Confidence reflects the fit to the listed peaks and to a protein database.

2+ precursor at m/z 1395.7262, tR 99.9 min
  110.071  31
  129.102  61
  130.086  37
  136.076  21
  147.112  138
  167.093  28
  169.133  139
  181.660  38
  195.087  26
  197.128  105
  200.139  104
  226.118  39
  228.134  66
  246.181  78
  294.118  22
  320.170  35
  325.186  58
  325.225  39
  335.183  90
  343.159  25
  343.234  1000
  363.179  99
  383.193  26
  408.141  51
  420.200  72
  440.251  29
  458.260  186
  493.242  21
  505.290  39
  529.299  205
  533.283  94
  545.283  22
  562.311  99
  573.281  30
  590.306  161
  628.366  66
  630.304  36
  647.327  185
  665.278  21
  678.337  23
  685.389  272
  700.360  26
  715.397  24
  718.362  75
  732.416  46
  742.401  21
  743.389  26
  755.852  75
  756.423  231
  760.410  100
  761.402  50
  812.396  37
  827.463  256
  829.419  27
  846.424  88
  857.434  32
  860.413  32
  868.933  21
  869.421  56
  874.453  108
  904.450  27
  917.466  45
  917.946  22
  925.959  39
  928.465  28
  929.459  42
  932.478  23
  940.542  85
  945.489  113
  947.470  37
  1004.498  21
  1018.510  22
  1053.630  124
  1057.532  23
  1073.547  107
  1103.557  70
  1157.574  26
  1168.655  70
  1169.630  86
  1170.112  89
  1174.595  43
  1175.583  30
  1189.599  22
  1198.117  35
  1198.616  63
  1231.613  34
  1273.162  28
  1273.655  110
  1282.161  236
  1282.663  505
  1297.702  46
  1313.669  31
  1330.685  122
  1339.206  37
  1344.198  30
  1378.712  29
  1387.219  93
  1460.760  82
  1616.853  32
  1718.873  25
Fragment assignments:
| m/z | ion |
|---|---|
| 147.11 | y1 |
| 246.18 | y2 |
| 343.23 | y3 |
| 458.26 | y4 |
| 529.30 | y5 |
| 628.37 | y6 |
| 685.39 | y7 |
| 756.42 | y8 |
| 827.46 | y9 |
| 940.54 | y10 |
| 1053.63 | y11 |
| 1168.66 | y12 |
| 1297.70 | y13 |
| 1460.76 | y14 |
| 1616.85 | y16 |
| 1198.12 | y24++ |
| 1282.16 | y26++ |
| 228.13 | b2 |
| 325.19 | b3 |
| 590.31 | b6 |
| 647.33 | b7 |
| 760.41 | b8 |
| 874.45 | b9 |
| 945.49 | b10 |
| 1073.55 | b11 |
| 1174.60 | b12 |
| 1231.61 | b13 |
| 1330.69 | b14 |
| 869.42 | b17++ |
| 925.96 | b18++ |
| 129.10 | y1-H2O |
| 130.09 | y1-NH3 |
| 325.23 | y3-H2O |
| 440.25 | y4-H2O |
| 1189.60 | y24-NH3++ |
| 1273.66 | y26-NH3++ |
| 573.28 | b6-NH3 |
| 630.30 | b7-NH3 |
| 742.40 | b8-H2O |
| 743.39 | b8-NH3 |
| 857.43 | b9-NH3 |
| 928.47 | b10-NH3 |
| 1157.57 | b12-NH3 |
| 1313.67 | b14-NH3 |
| 860.41 | b17-H2O++ |
| 200.14 | a2 |
| 562.31 | a6 |
| 732.42 | a8 |
| 1387.22 | prec-NH3++ |
| 167.09 | internal GH-CO |
| 169.13 | internal PV-CO |
| 195.09 | internal GH |
| 197.13 | internal PV |
| 226.12 | internal PAG |
| 343.16 | internal GVAD |
| 363.18 | internal PAGH |
| 383.19 | internal VADP |
| 408.14 | internal YED |
| 420.20 | internal PAGHG |
| 533.28 | internal PAGHGL |
| 110.07 | imm H |
| 136.08 | imm Y |
| 1198.62 | y24++ M+1 |
| 1282.66 | y26++ M+1 |
Matches:
- NLPAGHGLNAQTGVYEDLLAAGVADPVK (0.99)
Elemental formula: C123H196N34O40
Monoisotopic mass: 2789.4348 Da
Error: +1.1 ppm
Matched intensity: 82%
Bonds covered: 25 of 27
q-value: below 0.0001
Species: Mycobacterium tuberculosis
Observed mass: 2789.438 Da
Order not fixed by the main ion series: N1-L2, G5-H6

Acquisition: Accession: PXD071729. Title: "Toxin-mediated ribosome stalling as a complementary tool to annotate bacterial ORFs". Biological source: Mycobacterium tuberculosis H37Rv. Cleavage enzyme: trypsin. Note that the instrument was Orbitrap Eclipse.